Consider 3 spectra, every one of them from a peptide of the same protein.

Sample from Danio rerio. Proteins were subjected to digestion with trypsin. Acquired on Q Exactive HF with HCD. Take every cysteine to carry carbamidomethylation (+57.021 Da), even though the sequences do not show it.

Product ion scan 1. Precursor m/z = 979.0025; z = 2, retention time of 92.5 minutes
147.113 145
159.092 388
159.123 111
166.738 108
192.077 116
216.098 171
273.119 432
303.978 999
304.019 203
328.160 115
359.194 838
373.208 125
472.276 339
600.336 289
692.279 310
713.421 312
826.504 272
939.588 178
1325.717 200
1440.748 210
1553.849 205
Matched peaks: 147.11 y1+ +K, 359.19 y3+ +PD, 472.28 y4+ +L, 600.34 y5+ +Q, 713.42 y6+ +I, 826.50 y7+ +L, 939.59 y8+ +L, 1440.75 y12+, 1553.85 y13+ +L, 216.10 b2+ +SQ, 273.12 b3+ +G
First choice: SQGMLDEQELLIQLPDK, firm, 99%

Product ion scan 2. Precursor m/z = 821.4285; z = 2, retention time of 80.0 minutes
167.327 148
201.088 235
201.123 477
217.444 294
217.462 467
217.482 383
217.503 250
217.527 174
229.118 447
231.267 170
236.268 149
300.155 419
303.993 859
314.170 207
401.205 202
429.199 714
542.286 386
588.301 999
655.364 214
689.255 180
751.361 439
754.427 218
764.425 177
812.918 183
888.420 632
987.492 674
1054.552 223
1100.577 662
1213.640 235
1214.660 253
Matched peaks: 588.30 y5+, 751.36 y6+ +Y, 888.42 y7+ +H, 987.49 y8+ +V, 1100.58 y9+ +L, 1213.64 y10+ +I, 229.12 b2+ +DL, 300.16 b3+ +A, 429.20 b4+ +E, 542.29 b5+ +I, 655.36 b6+ +L, 754.43 b7+ +V, 1054.55 b9+ +HY, 201.12 a2+, 401.21 a4+, 812.92 parent-NH3++, 201.09 AE internal, 314.17 LAE internal
First choice: DLAEILVHYPESQK, firm, 99%

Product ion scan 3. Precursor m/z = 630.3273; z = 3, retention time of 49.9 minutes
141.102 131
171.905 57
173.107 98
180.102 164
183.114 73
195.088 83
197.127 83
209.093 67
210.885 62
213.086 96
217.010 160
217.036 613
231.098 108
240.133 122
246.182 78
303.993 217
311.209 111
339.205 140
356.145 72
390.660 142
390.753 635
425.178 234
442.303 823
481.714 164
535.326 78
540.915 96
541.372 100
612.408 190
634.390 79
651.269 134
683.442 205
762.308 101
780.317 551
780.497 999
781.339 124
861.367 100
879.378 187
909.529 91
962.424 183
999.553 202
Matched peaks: 246.18 y2+ +VK, 442.30 y4+ +PV, 541.37 y5+ +V, 612.41 y6+ +A, 683.44 y7+ +A, 780.50 y8+ +P, 390.75 y8++, 195.09 b2+ +GH, 425.18 b4+ +TE, 651.27 b6+ +PE, 780.32 b7+ +E, 390.66 b7++, 879.38 b8+ +V, 762.31 b7-H2O+, 861.37 b8-H2O+, 962.42 b9-H2O+, 481.71 b9-H2O++, 197.13 VP internal, 213.09 TE-H2O internal, 231.10 TE internal, 240.13 PAA internal, 339.21 PAAV internal, 356.15 EPE internal, 535.33 PAAVPV internal
First choice: GHTEPEEVTEPAAVPVVK, firm, 99%

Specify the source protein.
Uncharacterized protein cngb1a isoform X1 (cngb1a, A0A8M3AS70).

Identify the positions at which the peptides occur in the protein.
GHTEPEEVTEPAAVPVVK (126-143), SQGMLDEQELLIQLPDK (1007-1023), DLAEILVHYPESQK (1141-1154).

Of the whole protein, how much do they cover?
49 of its 1302 residues (4%).